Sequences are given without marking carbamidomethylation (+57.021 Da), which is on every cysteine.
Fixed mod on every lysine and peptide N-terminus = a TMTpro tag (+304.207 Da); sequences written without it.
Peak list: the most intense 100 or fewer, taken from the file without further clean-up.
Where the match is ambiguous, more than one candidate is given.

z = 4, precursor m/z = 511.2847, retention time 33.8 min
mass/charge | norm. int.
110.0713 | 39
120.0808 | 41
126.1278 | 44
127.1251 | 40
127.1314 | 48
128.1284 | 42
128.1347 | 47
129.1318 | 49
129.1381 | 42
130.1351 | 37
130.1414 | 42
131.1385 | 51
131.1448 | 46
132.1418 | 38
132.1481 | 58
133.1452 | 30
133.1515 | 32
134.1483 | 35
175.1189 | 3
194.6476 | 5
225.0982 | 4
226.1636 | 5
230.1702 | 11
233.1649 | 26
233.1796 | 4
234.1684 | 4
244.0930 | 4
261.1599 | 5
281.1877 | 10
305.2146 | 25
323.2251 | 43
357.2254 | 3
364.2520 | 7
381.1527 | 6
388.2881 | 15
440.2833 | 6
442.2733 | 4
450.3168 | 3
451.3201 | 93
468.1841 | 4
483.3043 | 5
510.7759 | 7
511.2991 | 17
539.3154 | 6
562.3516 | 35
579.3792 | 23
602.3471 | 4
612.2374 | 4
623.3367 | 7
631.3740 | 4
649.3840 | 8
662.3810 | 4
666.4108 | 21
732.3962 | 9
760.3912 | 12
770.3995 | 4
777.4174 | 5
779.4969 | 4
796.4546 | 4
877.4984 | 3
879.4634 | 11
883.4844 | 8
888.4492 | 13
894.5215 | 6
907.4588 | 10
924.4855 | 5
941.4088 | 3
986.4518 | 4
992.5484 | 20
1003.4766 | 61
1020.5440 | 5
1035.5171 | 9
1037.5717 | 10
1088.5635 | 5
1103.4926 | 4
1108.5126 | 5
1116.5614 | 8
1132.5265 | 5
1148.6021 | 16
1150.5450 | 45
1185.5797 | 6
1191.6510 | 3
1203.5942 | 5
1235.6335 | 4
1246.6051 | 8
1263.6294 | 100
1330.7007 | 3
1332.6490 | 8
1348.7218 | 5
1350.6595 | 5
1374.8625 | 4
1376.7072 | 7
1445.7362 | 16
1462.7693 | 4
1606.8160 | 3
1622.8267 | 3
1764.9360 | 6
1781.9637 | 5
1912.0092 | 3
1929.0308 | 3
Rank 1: IFSGSSHQDLSQK
Confidence: high, 99%
PTMs: only the fixed ones; Matched intensity: 71%; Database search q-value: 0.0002; Order taken from the database: I1-S5
Peak labels: 110.0713 imm. H, 120.0808 imm. F, 126.1278 tag reporter, 127.1251 tag reporter, 127.1314 tag reporter, 128.1284 tag reporter, 128.1347 tag reporter, 129.1318 tag reporter, 129.1381 tag reporter, 130.1351 tag reporter, 130.1414 tag reporter, 131.1385 tag reporter, 131.1448 tag reporter, 132.1418 tag reporter, 132.1481 tag reporter, 133.1452 tag reporter, 133.1515 tag reporter, 134.1483 tag reporter, 225.0982 internal SH, 226.1636 y1++, 244.0930 internal QD, 305.2146 cleaved tag, 381.1527 internal HQD, 451.3201 y1, 468.1841 internal SHQD, 562.3516 y2-NH3, 579.3792 y2, 649.3840 y3-NH3, 666.4108 y3, 779.4969 y4, 796.4546 b5, 877.4984 y5-NH3, 883.4844 b6, 894.5215 y5, 992.5484 a7, 1020.5440 b7, 1148.6021 b8, 1235.6335 a9, 1246.6051 b9-NH3, 1263.6294 b9, 1348.7218 a10, 1376.7072 b10, 1445.7362 b11-H2O, 1606.8160 y12-H2O

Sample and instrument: Organism: Rattus norvegicus. The sample: material: hippocampus; time: young adult (8 weeks old at start); tmt mix: ethanol gavage and water gavage rats; fraction: 12. The enzyme used for digestion was trypsin. Spectra were acquired on Q Exactive HF.